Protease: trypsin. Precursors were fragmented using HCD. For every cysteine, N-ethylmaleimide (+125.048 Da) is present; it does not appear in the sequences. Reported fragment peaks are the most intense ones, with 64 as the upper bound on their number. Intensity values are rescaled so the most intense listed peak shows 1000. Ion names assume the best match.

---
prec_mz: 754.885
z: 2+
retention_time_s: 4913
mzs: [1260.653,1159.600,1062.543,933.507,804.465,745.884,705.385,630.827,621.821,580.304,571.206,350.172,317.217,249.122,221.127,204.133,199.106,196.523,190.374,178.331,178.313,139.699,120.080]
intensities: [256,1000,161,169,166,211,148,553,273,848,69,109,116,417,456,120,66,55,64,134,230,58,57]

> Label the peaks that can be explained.
204.13 = y(2) +GK, 317.22 = y(3) +L, 705.39 = y(7), 804.47 = y(8) +V, 933.51 = y(9) +E, 1062.54 = y(10) +E, 1159.60 = y(11) +P, 580.30 = y(11)(2+), 1260.65 = y(12) +T, 630.83 = y(12)(2+), 249.12 = b(2) +TF, 350.17 = b(3) +T, 621.82 = y(12)-18(2+), 221.13 = a(2), 745.88 = p-18(2+), 199.11 = TP internal, 120.08 = immonium F

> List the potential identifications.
{"TFTPEEVSAMVLGK": "99%"}